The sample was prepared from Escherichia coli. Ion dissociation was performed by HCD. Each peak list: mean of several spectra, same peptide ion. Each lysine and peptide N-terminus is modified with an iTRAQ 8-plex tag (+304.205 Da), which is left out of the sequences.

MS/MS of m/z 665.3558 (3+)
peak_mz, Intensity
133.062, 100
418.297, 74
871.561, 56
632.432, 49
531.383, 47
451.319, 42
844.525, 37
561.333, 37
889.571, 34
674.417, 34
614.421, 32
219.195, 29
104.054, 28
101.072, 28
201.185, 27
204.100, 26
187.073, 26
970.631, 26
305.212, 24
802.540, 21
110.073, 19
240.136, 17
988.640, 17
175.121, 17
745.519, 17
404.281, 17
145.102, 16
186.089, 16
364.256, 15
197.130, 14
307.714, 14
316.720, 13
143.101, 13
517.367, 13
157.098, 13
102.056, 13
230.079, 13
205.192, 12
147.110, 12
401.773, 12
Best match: IITIGSVVGTMGN(+0.98)GGQAN
Probability correct: 0.99
Mods: deamidation on N13; Theoretical neutral mass: 1993.0457 Da; Explained intensity: 60%; Bonds covered: 9 of 17; Organism: Escherichia coli; Order not shown by the fragments: V8-Q16
Fragment matches:
133.06	y1
204.10	y2
418.30	b1
531.38	b2
632.43	b3
745.52	b4
802.54	b5
889.57	b6
988.64	b7
186.09	y2-H2O
187.07	y2-NH3
614.42	b3-H2O
871.56	b6-H2O
970.63	b7-H2O
157.10	internal VG
230.08	internal GN(+0.98)G
101.07	imm(Q)
104.05	imm(M)
305.21	tag ion